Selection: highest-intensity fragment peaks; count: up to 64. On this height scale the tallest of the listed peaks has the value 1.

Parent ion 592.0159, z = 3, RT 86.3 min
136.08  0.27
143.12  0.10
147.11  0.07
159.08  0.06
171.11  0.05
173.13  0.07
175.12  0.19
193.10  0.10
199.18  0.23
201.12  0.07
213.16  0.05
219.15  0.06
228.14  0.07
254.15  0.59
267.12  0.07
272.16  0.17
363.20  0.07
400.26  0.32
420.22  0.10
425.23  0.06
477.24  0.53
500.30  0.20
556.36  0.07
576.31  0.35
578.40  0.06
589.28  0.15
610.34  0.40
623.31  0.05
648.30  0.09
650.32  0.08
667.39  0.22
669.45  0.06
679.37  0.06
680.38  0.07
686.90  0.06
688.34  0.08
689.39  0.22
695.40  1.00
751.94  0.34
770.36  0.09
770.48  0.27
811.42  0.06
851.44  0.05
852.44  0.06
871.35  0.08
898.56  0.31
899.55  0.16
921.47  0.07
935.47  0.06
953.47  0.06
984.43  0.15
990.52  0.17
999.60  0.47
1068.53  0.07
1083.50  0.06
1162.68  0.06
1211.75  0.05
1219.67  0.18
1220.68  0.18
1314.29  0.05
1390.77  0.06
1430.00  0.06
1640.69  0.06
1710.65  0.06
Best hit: ASLIGLGYTQTLRPGVK
Confidence in the match: almost certain
Next best: none found
Chemical formula: C80H136N22O23; Calculated mass: 1773.0149 Da; Error: +6.2 ppm; Bonds covered: 12 of 16; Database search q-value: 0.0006; Taxon: Mus musculus; Neutral mass: 1773.026 Da; Termini: one end was not made by the enzyme; Order not fixed by the main ion series: A1-S2, G5-L6, P14-V16
Peak labels: imm(Y) (136.08); int IG-CO (143.12); y1 (147.11); b2 (159.08); int IG (171.11); int SL-CO (173.13); int SL (201.12); int GLG (228.14); b3-H2O (254.15); b3 (272.16); y4 (400.26); y9 2+ (500.30); y5 (556.36); y11 2+ (610.34); y6 (669.45); b13-NH3 2+ (679.37); y13-NH3 2+ (686.90); y13 2+ (695.40); y14 2+ (751.94); y7 (770.48); y8 (898.56); y9 (999.60); y10 (1162.68); y11 (1219.67); y11 isotope (1220.68)

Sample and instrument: Source species: Mus musculus. Recorded for this sample: strain: RENCA; tumor type: renal cancer; extract: membrane-enriched fraction. The proteins had been digested by trypsin. Peptides were fragmented with HCD and the spectra were recorded on Q Exactive.